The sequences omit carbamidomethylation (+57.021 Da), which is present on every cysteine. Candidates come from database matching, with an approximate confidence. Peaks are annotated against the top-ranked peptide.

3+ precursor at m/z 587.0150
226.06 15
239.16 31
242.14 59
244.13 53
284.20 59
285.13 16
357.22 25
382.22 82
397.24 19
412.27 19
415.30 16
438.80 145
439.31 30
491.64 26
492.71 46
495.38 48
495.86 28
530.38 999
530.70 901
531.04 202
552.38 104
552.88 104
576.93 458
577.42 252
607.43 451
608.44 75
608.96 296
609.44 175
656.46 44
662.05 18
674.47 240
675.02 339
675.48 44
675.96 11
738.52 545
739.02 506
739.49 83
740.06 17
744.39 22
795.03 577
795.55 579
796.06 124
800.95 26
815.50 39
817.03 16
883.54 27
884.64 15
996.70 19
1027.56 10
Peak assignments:
| m/z | ion |
|---|---|
| 607.43 | y5 |
| 382.22 | y6(2+) |
| 438.80 | y7(2+) |
| 495.38 | y8(2+) |
| 552.38 | y9(2+) |
| 608.96 | y10(2+) |
| 674.47 | y11(2+) |
| 738.52 | y12(2+) |
| 492.71 | y12(3+) |
| 795.03 | y13(2+) |
| 530.38 | y13(3+) |
| 284.20 | b3 |
| 412.27 | b4 |
| 656.46 | b6 |
| 883.54 | b8 |
| 576.93 | b10(2+) |
| 608.44 | y5 isotope |
| 884.64 | b8 isotope |
Rank 1: GIIQMLNLLRPIYSK
Chance of being right: 99%
Not ruled out: none in contention
Modifications: none
Formula: C81H139N21O20S
Backbone bonds with an ion: 9 of 14
From protein: S-adenosylmethionine synthase (metK, A0A1E7YYR9)
Species: Acidithiobacillus caldus

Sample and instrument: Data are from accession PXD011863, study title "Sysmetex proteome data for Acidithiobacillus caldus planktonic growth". Biological source: Acidithiobacillus caldus. Experimental condition: material: planktonic cells. Digest: trypsin. Acquisition was done on LTQ Orbitrap Elite. Fragment tolerance: 0.5 m/z.